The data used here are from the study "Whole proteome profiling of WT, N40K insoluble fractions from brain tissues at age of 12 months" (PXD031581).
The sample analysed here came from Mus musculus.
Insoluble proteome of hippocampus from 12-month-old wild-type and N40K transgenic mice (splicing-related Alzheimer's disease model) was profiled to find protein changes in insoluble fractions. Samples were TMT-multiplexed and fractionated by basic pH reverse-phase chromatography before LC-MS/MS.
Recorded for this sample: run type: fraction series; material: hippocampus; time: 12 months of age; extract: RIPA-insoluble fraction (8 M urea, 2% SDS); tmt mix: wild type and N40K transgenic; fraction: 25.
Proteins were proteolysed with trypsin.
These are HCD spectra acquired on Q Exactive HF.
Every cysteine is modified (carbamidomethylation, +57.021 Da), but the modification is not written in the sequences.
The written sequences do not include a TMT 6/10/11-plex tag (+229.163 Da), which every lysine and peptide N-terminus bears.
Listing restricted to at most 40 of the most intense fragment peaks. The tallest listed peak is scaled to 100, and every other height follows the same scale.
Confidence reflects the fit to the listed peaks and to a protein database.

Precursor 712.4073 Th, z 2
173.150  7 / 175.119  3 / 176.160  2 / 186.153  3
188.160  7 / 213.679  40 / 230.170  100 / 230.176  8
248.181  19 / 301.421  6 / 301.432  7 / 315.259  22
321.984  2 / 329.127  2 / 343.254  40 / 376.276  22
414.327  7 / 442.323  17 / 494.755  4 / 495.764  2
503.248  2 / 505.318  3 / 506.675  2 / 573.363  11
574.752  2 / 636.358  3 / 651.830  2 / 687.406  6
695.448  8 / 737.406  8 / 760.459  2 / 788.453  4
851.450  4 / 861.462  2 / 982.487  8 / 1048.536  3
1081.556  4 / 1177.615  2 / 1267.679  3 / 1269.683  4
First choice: LVMNTMEK
Est. probability: 0.99
Molecular formula: C56[13C]8H112N12[15N]2O17S2; Share of listed intensity explained: 65%; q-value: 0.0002; From protein: Protein unc-13 homolog A (Unc13a, Q4KUS2); Protein's organism: Mus musculus; Observed mass: 1422.800 Da
Peak labels: tag ion at 230.170, b1 at 343.254, y1 at 376.276, a1 at 315.259, b2 at 442.323, b3 at 573.363, y4 at 737.406, y6 at 982.487, a2 at 414.327, b4 at 687.406, b5 at 788.453, y7 at 1081.556, y5 at 851.450, y2 at 505.318, y3 at 636.358, b7 at 1048.536, a5 at 760.459